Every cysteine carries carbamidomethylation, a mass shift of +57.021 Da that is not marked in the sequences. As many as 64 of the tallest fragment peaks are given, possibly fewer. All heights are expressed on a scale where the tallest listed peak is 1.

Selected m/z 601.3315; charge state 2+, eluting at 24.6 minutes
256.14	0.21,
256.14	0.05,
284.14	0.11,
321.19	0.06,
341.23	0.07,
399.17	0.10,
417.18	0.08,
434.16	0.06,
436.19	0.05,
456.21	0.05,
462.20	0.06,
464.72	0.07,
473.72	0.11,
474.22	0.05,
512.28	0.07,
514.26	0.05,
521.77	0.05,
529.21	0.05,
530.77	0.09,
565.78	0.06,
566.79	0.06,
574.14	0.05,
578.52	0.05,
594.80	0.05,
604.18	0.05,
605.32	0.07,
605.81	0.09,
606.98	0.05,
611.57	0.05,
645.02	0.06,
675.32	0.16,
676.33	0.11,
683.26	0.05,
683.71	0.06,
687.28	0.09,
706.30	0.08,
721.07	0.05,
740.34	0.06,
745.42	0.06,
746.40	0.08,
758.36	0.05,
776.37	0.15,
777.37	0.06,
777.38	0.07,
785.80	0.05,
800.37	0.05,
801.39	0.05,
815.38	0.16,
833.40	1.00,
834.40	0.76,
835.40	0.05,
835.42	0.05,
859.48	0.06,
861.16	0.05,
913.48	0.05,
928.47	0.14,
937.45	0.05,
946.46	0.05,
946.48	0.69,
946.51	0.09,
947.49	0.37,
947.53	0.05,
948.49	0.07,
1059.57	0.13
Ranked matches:
* AAILGTYIDHK, 0.99
Mods: none; Calculated mass: 1200.6503 Da; Error: -1.5 ppm; Matched intensity: 48%; Bonds covered: 9 of 10; Source protein: Small ribosomal subunit protein uS17 (A0A7L5NZS3); Protein positions: 52-62; Residues the ladder does not order: H10-K11
Assigned peaks: 256.14 is b3 | 284.14 is y2 | 341.23 is a4 | 399.17 is y3 | 417.18 is y7(2+) | 473.72 is y8(2+) | 512.28 is y4 | 530.77 is y9(2+) | 565.78 is y10(2+) | 675.32 is y5 | 758.36 is y6-H2O | 776.37 is y6 | 777.37 is y6 isotope | 815.38 is y7-H2O | 833.40 is y7 | 928.47 is y8-H2O | 946.48 is y8 | 1059.57 is y9

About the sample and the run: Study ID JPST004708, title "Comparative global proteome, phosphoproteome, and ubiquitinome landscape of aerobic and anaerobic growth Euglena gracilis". Derived from Euglena gracilis. Recorded for this sample: strain: NIES-48; material: cells; treatment: anaerobic (sealed, dark, no shaking, 2 days); medium: nitrogen-free modified Cramer-Myers medium pH 3.5; extract: K-epsilon-GG ubiquitin remnant peptide enrichment; method: timsTOF HT, 60 min gradient, DDA. Digestion protease: trypsin. MS2 resolution: low (0.5 m/z tolerance).